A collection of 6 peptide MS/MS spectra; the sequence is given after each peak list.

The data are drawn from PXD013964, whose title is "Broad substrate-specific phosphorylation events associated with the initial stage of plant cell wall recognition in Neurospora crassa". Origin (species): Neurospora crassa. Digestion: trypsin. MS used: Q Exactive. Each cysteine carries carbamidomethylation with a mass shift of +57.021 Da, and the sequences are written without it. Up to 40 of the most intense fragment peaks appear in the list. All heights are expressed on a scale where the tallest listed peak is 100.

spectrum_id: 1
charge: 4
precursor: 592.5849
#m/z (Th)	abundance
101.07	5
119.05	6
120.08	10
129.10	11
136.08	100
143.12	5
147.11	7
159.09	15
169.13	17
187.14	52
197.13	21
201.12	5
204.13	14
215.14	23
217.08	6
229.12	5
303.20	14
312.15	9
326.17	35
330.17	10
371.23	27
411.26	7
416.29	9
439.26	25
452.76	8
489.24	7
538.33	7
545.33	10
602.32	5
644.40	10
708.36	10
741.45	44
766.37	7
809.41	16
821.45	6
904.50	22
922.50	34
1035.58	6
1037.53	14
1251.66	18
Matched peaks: 147.11 [y1]; 204.13 [y2]; 303.20 [y3]; 416.29 [y4]; 545.33 [y5]; 644.40 [y6]; 741.45 [y7]; 371.23 [y7^2]; 904.50 [y8]; 452.76 [y8^2]; 215.14 [b2]; 809.41 [b8]; 922.50 [b9]; 1035.58 [b10]; 1251.66 [b12]; 129.10 [y1-H2O]; 197.13 [b2-H2O]; 187.14 [a2]; 201.12 [int(DL-CO)]; 217.08 [int(TD)]; 229.12 [int(DL)]; 312.15 [int(LTD-H2O)]; 326.17 [int(PVE)]; 330.17 [int(LTD)]; 439.26 [int(PVEI)]; 489.24 [int(YPVE)]; 538.33 [int(PVEIV)]; 136.08 [immonium Y]
Peptide call: TLTAVHDAILTDLVYPVEIVGK, probability 99%
Precursor error: +0.3 ppm | Bonds covered: 13 of 21 | Measured neutral mass: 2366.310 Da

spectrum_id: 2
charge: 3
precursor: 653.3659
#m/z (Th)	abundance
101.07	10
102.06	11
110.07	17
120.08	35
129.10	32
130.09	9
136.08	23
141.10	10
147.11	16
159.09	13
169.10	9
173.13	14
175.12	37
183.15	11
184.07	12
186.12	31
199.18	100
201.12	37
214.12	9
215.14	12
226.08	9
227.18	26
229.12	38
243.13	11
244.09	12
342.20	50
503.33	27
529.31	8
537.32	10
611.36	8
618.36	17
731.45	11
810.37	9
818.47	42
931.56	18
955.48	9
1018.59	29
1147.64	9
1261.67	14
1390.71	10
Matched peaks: 175.12 [y1]; 503.33 [y4]; 618.36 [y5]; 818.47 [y7]; 931.56 [y8]; 1018.59 [y9]; 1147.64 [y10]; 1261.67 [y11]; 1390.71 [y12]; 227.18 [b2]; 342.20 [b3]; 199.18 [a2]; 173.13 [int(SL-CO)]; 201.12 [int(SL)]; 215.14 [int(IE-CO)]; 226.08 [int(EN-H2O)]; 229.12 [int(ID)]; 243.13 [int(IE)]; 244.09 [int(EN)]; 102.06 [immonium E]
Peptide call: LIDLIENESLSLDSLKR, probability 99%
Precursor error: +1.4 ppm | Bonds covered: 11 of 16 | Measured neutral mass: 1957.076 Da

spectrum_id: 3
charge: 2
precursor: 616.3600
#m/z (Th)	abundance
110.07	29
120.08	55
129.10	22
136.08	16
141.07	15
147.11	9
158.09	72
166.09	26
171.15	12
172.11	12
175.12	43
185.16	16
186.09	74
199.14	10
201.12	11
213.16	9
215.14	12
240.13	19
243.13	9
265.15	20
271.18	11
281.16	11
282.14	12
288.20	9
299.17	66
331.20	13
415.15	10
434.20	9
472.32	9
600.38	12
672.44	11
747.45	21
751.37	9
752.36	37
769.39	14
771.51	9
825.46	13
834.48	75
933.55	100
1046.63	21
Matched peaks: 175.12 [y1]; 288.20 [y2]; 472.32 [y4]; 600.38 [y5]; 747.45 [y6]; 834.48 [y7]; 933.55 [y8]; 1046.63 [y9]; 186.09 [b2]; 299.17 [b3]; 281.16 [b3-H2O]; 282.14 [b3-NH3]; 158.09 [a2]; 271.18 [a3]; 185.16 [int(IV-CO)]; 213.16 [int(IV)]; 434.20 [int(SFQA)]; 120.08 [immonium F]
Peptide call: NAIVSFQALIR, probability 99%
Precursor error: -2.4 ppm | Bonds covered: 8 of 10 | Measured neutral mass: 1230.705 Da

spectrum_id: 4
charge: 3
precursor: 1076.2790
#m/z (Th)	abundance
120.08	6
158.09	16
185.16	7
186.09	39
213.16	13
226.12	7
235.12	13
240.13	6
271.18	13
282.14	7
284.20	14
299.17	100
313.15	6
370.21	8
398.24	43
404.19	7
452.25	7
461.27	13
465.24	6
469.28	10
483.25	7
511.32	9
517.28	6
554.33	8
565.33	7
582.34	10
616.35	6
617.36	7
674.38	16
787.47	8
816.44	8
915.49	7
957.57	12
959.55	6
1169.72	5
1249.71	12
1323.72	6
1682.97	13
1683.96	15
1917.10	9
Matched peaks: 461.27 [y4]; 617.36 [y6]; 674.38 [y7]; 787.47 [y8]; 957.57 [y10]; 1169.72 [y12]; 1682.97 [y17]; 1917.10 [y19]; 1249.71 [y26^2]; 186.09 [b2]; 299.17 [b3]; 398.24 [b4]; 511.32 [b5]; 282.14 [b3-NH3]; 565.33 [b6-NH3]; 158.09 [a2]; 271.18 [a3]; 185.16 [int(IV-CO)]; 213.16 [int(IV)]; 226.12 [int(PGA)]; 235.12 [int(PH)]; 284.20 [int(AIV)]; 313.15 [int(PGAS)]; 120.08 [immonium F]; 1683.96 [y17+i]
Peptide call: NAIVIAFPGASLGVPHPETSVLVGLLGGVSNIK, probability 90%
Precursor error: +0.8 ppm | Bonds covered: 13 of 32 | Measured neutral mass: 3225.815 Da

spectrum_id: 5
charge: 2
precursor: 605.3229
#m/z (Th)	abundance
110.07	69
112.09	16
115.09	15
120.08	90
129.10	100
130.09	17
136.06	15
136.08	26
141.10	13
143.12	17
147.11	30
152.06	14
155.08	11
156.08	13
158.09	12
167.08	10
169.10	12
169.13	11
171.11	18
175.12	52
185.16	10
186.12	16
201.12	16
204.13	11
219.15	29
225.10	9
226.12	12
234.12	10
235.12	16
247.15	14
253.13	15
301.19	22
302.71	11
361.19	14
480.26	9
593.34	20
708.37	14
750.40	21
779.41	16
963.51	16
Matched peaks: 175.12 [y1]; 750.40 [y7]; 963.51 [y9]; 247.15 [b2]; 361.19 [b3]; 158.09 [y1-NH3]; 219.15 [a2]; 112.09 [immonium R-NH3]; 120.08 [immonium F]
Peptide call: FVNVTMTGGKR, probability 90%
Precursor error: -1.9 ppm | Bonds covered: 4 of 10 | Measured neutral mass: 1208.631 Da

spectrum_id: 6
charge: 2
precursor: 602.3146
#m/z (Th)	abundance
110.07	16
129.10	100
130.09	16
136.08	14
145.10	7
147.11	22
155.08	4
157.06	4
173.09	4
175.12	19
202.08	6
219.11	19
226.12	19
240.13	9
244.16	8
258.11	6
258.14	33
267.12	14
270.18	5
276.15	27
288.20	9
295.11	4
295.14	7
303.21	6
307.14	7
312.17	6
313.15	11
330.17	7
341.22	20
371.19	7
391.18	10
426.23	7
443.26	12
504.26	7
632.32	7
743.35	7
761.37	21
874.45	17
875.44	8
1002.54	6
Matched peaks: 147.11 [y1]; 276.15 [y2]; 391.18 [y3]; 504.26 [y4]; 632.32 [y5]; 761.37 [y6]; 874.45 [y7]; 1002.54 [y8]; 202.08 [b2]; 330.17 [b3]; 443.26 [b4]; 129.10 [y1-H2O]; 130.09 [y1-NH3]; 258.14 [y2-H2O]; 743.35 [y6-H2O]; 312.17 [b3-H2O]; 313.15 [b3-NH3]; 426.23 [b4-NH3]; 258.11 [int(EQ)]; 371.19 [int(IEQ)]
Peptide call: SNKIEQLDEK, probability 99%
Precursor error: +0.3 ppm | Bonds covered: 8 of 9 | Measured neutral mass: 1202.615 Da